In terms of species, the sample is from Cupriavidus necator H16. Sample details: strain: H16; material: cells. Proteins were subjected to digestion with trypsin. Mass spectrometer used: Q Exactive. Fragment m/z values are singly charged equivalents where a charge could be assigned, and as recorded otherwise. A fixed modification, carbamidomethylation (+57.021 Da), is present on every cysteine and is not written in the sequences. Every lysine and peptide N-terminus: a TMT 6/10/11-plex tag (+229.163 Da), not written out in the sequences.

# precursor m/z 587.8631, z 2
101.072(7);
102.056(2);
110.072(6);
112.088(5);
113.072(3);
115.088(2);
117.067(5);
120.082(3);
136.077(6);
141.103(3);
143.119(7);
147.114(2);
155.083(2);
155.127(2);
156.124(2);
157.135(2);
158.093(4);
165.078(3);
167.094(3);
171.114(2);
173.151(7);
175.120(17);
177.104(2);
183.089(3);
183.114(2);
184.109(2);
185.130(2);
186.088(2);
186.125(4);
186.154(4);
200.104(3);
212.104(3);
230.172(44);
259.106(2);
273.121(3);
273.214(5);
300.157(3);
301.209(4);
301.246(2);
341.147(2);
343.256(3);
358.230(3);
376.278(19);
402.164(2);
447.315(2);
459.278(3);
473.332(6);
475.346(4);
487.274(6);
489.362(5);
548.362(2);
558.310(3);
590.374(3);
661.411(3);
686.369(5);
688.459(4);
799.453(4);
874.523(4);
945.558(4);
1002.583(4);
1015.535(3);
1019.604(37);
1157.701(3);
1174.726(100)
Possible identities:
- AGEAQLK: 0.98
Mods: only the fixed ones | Molecular formula: C46[13C]8H93N11[15N]2O15 | Calculated mass: 1173.7123 Da | Mass error: -0.6 ppm | Share of listed intensity explained: 52% | Bonds covered: 6 of 6 | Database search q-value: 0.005 | Protein match: Uncharacterized protein (H16_A2514, Q0K8R9) | Position in protein: 55-61 | Organism: Cupriavidus necator | Stretches of unproven order: none
Peak labels:
376.28 → y1
489.36 → y2
688.46 → y4
874.52 → y6
301.21 → b1
358.23 → b2
487.27 → b3
558.31 → b4
686.37 → b5
799.45 → b6
273.21 → a1
459.28 → a3
1174.73 → precursor
101.07 → Q immonium
102.06 → E immonium
230.17 → whole tag